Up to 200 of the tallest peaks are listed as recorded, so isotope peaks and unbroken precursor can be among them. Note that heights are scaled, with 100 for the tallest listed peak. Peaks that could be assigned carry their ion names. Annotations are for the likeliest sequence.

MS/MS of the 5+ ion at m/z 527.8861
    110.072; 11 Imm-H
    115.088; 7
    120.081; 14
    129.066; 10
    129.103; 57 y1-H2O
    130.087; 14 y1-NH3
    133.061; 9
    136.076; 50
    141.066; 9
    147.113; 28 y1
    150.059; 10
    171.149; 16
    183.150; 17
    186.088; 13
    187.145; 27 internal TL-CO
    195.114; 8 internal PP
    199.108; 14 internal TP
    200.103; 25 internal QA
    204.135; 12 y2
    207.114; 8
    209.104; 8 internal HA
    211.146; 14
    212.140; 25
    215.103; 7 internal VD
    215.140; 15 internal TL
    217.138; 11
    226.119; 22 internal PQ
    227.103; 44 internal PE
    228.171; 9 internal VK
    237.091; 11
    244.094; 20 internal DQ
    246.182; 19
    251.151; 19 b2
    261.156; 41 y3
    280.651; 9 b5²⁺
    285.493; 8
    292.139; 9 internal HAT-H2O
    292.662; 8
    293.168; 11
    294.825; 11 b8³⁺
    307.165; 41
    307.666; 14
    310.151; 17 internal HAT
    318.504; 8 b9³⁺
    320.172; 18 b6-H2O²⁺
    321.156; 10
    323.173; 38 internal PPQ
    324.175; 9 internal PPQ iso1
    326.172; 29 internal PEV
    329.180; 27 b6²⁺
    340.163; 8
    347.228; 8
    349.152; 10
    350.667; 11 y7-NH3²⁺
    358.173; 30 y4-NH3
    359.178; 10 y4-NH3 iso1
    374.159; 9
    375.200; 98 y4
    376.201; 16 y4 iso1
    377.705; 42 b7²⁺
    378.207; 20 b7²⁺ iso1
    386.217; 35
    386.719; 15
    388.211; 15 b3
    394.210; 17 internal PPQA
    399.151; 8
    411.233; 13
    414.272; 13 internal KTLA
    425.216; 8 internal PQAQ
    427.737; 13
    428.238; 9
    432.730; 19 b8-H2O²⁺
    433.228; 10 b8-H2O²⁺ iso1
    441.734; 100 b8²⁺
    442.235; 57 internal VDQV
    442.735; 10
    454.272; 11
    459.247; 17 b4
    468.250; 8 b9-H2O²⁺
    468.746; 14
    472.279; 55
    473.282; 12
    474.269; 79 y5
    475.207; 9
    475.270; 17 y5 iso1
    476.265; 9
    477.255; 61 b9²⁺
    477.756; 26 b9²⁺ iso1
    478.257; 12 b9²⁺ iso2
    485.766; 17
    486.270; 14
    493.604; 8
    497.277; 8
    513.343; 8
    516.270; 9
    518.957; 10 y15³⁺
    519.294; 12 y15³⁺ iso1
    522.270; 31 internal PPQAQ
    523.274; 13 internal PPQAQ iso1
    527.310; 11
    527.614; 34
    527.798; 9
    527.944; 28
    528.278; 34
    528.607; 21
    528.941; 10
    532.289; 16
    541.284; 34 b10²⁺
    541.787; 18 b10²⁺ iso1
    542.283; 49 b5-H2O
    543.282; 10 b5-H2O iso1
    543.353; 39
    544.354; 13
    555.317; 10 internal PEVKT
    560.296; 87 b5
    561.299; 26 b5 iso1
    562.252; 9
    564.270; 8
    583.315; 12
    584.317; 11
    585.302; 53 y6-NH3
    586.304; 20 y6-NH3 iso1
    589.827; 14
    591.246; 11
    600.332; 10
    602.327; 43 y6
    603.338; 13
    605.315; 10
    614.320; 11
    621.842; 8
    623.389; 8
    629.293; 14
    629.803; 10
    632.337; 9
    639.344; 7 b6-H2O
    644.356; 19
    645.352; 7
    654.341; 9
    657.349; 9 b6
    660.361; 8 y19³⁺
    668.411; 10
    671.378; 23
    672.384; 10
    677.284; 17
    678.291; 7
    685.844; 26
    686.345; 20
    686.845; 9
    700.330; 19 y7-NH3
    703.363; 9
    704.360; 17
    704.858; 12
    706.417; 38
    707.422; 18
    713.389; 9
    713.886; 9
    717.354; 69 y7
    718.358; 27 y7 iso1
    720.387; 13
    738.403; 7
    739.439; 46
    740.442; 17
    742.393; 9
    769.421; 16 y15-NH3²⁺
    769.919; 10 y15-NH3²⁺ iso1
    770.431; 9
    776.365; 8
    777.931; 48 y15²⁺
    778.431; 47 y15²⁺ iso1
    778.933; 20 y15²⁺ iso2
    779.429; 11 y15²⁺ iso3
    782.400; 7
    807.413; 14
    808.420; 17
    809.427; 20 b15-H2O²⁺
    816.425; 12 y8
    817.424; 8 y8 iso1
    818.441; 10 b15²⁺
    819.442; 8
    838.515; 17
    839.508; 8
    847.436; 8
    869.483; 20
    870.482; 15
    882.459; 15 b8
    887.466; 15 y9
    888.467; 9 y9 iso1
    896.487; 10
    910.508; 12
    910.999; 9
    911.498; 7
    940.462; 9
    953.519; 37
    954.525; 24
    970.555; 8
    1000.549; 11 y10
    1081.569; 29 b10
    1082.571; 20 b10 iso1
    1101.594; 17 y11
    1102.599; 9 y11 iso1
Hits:
1. IHHATPPQAQPEVKTLAVDQVNGGK - 99%
Mods: none
Elemental formula: C115H187N35O36
Monoisotopic mass: 2634.3878 Da
Precursor mass error: +2.4 ppm
Explained intensity: 57%
Backbone bonds with an ion: 20 of 24
Source protein: Coiled-coil domain-containing protein 92 (CCDC92, Q53HC0)
Residues: 295-319
Order taken from the database: I1-H2, P11-K14

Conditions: The sample material stems from Homo sapiens. The protease used was trypsin. Precursors were fragmented using HCD.